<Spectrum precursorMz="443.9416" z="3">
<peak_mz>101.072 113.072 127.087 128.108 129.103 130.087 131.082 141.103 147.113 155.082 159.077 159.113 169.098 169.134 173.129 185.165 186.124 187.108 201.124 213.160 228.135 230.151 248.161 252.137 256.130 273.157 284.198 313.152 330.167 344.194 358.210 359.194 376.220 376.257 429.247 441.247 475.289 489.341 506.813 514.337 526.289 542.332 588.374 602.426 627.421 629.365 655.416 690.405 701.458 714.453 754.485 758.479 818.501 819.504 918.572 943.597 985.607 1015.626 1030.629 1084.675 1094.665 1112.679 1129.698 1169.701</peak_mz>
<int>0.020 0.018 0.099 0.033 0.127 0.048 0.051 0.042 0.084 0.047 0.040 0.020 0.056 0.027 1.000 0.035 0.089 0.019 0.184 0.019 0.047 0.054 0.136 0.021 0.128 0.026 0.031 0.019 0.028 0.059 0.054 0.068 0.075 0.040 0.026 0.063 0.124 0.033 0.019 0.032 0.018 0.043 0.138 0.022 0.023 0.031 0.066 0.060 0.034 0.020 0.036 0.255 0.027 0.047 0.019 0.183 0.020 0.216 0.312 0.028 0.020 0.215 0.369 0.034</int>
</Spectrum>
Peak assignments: a2 (173.129); y10 (1129.698); y9 (1030.629); y7 (758.479); y10-NH3 (1112.679); b2 (201.124); y8 (943.597); y5 (588.374); y2 (248.161); y1-H2O (129.103); y4 (475.289); y1 (147.113); y3 (376.220); y3-NH3 (359.194); internal-VS-H2O (169.098); y3-H2O (358.210); y2-H2O (230.151); y1-NH3 (130.087); internal-VQ (228.135); internal-LV-CO (185.165); y6 (701.458); internal-GIL (284.198); b6 (629.365); internal-SK(cam) (273.157); internal-VSK(cam)G (429.247); internal-VS-CO (159.113); imm Q (101.072); y9-H2O++ (506.813); internal-LV (213.160); internal-VS (187.108)
Suggested sequence: SLVSK(cam)GILVQTK
Match probability: 0.90
Alternatives: -
Mods: carbamidomethylation on K5
Formula: C59H108N16O18
Theoretical neutral mass: 1328.8028 Da
Cleavages seen: 10 of 11
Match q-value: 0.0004
Protein: Histone H1.2 (H1-2, P15864)
Residues whose order the peaks leave open: S1-L2

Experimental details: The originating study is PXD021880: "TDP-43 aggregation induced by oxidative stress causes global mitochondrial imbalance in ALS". Organism of origin: Mus musculus. Proteolytic enzyme: trypsin. Data were collected on Q Exactive HF. Processing: isotope clusters collapsed and converted to charge 1; other peaks left as measured.